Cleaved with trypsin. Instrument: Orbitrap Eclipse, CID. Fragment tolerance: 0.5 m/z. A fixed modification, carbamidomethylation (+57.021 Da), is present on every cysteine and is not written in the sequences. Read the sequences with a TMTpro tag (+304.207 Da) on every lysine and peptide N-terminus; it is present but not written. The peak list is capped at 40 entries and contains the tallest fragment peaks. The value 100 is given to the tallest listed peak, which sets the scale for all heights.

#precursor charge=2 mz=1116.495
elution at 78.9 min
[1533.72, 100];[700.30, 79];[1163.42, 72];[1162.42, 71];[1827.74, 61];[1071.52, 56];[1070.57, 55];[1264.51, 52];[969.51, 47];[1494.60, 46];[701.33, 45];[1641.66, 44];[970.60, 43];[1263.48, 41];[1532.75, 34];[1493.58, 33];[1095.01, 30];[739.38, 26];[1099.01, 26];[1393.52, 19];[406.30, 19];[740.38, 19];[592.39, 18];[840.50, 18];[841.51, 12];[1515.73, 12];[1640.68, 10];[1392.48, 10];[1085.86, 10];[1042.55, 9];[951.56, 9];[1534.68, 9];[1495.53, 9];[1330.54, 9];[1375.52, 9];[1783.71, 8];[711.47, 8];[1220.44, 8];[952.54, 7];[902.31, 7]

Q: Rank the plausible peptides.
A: TWFTETPYSDSYCDR
Match confidence: 99%

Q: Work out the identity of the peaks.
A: 700.30 [y5]; 902.31 [y7]; 1162.42 [y9]; 1263.48 [y10]; 1392.48 [y11]; 1493.58 [y12]; 1640.68 [y13]; 406.30 [b1]; 592.39 [b2]; 739.38 [b3]; 840.50 [b4]; 969.51 [b5]; 1070.57 [b6]; 1330.54 [b8]; 1532.75 [b10]; 1375.52 [y11-NH3]; 951.56 [b5-H2O]; 1515.73 [b10-NH3]; 711.47 [a3]; 1042.55 [a6]; 701.33 [y5 iso1]; 841.51 [b4 iso1]

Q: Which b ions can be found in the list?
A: b1, b2, b3, b4, b5, b6, b8 and b10.

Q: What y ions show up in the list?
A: y5, y7, y9, y10, y11, y12 and y13.